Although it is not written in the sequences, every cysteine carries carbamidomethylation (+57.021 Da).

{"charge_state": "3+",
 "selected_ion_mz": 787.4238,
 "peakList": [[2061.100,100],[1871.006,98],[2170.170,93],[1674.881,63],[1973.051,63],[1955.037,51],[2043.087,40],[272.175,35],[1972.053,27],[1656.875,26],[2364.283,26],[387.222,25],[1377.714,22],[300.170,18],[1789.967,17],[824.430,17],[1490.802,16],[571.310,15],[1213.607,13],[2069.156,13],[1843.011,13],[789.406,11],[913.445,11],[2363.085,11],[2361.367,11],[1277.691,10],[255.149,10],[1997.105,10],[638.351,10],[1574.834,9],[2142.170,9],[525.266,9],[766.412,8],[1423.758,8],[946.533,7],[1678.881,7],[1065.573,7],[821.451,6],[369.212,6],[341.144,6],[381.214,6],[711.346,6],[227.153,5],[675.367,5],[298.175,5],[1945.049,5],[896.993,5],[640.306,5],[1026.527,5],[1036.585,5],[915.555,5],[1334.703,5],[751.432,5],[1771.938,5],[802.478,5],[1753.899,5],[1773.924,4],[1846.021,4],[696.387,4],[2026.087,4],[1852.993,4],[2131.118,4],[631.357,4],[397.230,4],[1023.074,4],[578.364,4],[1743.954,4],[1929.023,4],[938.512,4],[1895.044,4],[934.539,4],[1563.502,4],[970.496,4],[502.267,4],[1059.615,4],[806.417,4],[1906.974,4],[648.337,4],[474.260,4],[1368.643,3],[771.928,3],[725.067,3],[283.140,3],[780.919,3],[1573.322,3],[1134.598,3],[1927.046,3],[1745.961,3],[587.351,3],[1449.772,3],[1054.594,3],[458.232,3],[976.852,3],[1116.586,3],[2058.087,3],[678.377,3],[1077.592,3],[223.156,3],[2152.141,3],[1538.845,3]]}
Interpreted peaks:
387.222  y4
474.260  y5 +S
571.310  y6 +P
821.451  y8 +HL
934.539  y9 +I
1423.758  y13
2061.100  y20
300.170  b2 +WL
397.230  b3 +P
640.306  b6 +AGD
711.346  b7 +A
824.430  b8 +L
1065.573  b10 +LQ
1789.967  b16
2170.170  b20
369.212  y4-H2O
1277.691  y12-H2O
938.512  y18-NH3++
1997.105  y20-CH4SO
2043.087  y20-H2O
806.417  b8-H2O
1771.938  b16-H2O
2152.141  b20-H2O
272.175  a2
2142.170  a20
298.175  internal LPS
341.144  internal PAGD
381.214  internal PSPV
502.267  internal LLQM(ox)
525.266  internal PAGDAL
Proposed peptide: WLPAGDALLQM(ox)ITIHLPSPVTA
Estimated confidence: high, 99%
Close rivals: -
Elemental formula: C109H174N26O30S
Explained intensity: 40%
Bonds covered: 13 of 21
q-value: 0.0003
Protein's organism: Mus musculus
Specificity: one end was not made by the enzyme
Order taken from the database: W1-L2, A4-D6, M11-T13, H15-L16, P19-V20, T21-A22

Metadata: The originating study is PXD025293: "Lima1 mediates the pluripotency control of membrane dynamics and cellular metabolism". Sampled organism(s): Mus musculus. For digestion, trypsin was used. The mass spectrometer was timsTOF Pro. Fragment peaks have been charge-reduced to 1+ wherever their charge could be determined.